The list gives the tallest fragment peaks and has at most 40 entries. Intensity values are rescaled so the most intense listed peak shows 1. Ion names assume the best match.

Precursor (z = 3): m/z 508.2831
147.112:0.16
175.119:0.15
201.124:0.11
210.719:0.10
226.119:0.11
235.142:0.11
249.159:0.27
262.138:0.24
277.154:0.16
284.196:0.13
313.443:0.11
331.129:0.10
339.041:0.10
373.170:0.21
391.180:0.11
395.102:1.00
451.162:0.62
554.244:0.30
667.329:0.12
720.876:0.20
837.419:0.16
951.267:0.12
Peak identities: 147.112 [y1 +K] | 262.138 [y2 +D] | 391.180 [y3 +E] | 554.244 [y4 +Y] | 667.329 [y5 +L] | 373.170 [y3-H2O] | 284.196 [internal-LLG]
Putative peptide: TGLSTLLGILYEDK (90%)
Elemental formula: C69H115N15O23
Calculated mass: 1521.8290 Da
Precursor mass error: -1.0 ppm
Explained intensity: 27%
Cleavages seen: 5 of 13
Protein match: Protein unc-93 homolog B1 (UNC93B1, Q9H1C4)
Organism: Homo sapiens
Order taken from the database: T1-I9

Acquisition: Biological source: Homo sapiens. Sample details: material: cells; extract: streptavidin pull-down of biotinylated proteins. Proteolysis: trypsin. MS/MS acquired on Q Exactive HF. Processing: isotope clusters collapsed and converted to charge 1; other peaks left as measured.